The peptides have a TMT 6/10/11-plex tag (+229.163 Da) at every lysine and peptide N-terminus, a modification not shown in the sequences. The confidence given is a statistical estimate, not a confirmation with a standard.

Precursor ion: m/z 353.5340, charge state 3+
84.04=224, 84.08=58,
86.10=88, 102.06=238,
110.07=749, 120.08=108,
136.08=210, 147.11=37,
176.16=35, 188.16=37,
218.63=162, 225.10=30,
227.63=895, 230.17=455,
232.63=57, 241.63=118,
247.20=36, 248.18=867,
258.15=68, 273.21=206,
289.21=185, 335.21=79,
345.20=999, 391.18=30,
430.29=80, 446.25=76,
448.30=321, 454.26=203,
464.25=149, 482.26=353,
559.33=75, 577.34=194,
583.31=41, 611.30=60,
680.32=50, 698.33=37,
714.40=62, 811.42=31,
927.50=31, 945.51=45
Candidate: DHIFQGL
Est. probability: 80%
Alternative assignments: nothing close
Fragment ions:
* 464.25 = y4
* 577.34 = y5
* 714.40 = y6
* 345.20 = b1
* 482.26 = b2
* 241.63 = b2++
* 927.50 = b6
* 232.63 = b2-H2O++
* 454.26 = a2
* 84.04 = imm(Q-NH3)
* 86.10 = imm(L/I)
* 110.07 = imm(H)
* 120.08 = imm(F)
* 230.17 = whole tag

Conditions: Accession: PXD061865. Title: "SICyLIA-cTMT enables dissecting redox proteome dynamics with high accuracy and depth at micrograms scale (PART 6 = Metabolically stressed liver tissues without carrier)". The sample comes from Mus musculus. Conditions of this sample: strain: C57BL/6J background; material: liver; tmt channels: wild type and ob/ob mouse livers. Proteolytic enzyme: trypsin. The instrument was Orbitrap Fusion Lumos. Where isotope peaks gave a fragment's charge, it was converted to its singly charged m/z.